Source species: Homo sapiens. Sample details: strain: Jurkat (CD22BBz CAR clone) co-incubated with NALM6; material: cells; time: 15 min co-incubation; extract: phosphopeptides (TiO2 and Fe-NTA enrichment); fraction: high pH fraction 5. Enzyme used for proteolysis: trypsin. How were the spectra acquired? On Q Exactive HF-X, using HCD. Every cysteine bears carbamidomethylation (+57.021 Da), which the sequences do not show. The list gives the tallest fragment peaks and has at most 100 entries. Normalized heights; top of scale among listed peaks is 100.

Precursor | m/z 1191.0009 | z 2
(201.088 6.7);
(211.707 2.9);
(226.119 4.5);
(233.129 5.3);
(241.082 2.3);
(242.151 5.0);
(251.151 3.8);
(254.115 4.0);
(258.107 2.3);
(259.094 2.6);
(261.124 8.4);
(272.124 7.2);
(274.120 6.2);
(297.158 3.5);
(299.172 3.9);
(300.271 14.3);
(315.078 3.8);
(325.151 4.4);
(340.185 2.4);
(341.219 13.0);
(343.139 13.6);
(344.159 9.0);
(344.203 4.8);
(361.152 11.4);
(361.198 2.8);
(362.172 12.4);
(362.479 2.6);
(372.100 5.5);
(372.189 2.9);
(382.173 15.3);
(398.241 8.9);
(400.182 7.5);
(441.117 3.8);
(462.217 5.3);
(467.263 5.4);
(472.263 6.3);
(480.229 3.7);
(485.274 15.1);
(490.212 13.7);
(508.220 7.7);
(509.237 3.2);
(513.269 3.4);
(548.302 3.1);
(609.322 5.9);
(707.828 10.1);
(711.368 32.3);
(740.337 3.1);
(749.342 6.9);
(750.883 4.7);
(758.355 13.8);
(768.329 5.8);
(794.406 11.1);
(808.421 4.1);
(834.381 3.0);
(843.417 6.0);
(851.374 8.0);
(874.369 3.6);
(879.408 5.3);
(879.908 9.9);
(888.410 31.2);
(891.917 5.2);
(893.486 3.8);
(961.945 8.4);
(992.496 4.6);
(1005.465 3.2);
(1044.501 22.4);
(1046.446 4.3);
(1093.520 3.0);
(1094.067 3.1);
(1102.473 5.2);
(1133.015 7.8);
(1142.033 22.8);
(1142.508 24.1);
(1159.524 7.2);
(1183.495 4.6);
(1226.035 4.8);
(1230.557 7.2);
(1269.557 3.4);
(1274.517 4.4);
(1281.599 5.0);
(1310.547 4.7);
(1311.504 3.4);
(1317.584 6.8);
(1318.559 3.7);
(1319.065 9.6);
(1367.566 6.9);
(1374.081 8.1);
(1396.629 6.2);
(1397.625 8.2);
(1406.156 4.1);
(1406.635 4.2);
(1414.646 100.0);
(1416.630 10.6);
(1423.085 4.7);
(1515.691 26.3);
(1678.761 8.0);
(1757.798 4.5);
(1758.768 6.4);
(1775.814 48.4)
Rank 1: S[Phospho]FGSFPYTPSADSNSFHQYR[Label:13C(6)], 98%
Elemental formula: C98[13C]6H140N27O36P; Error: -0.9 ppm; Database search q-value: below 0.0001; Source protein: Bridge-like lipid transfer protein family member 1 (BLTP1, Q2LD37); Taxon: Homo sapiens; Measured neutral mass: 2379.987 Da; Order not fixed by the main ion series: S1-F2, S13-N14, S15-F16, Y19-R20
Peak assignments:
344.203,y2
472.263,y3
609.322,y4
843.417,y6
1044.501,y8
1159.524,y9
1230.557,y10
1317.584,y11
1414.646,y12
707.828,y12++
1515.691,y13
758.355,y13++
1678.761,y14
1775.814,y15
888.410,y15++
961.945,y16++
1005.465,y17++
315.078,b2
372.100,b3
1142.508,y9-NH3
1396.629,y12-H2O
1397.625,y12-NH3
749.342,y13-H2O++
1757.798,y15-H2O
1758.768,y15-NH3
879.408,y15-H2O++
879.908,y15-NH3++
274.120,b3-H3PO4
361.152,b4-H3PO4
441.117,b4-H2O
508.220,b5-H3PO4
768.329,b7-H3PO4
1142.033,precursor-H3PO4++
233.129,internal PY-CO
261.124,internal PY
344.159,internal PYT-H2O
362.172,internal PYT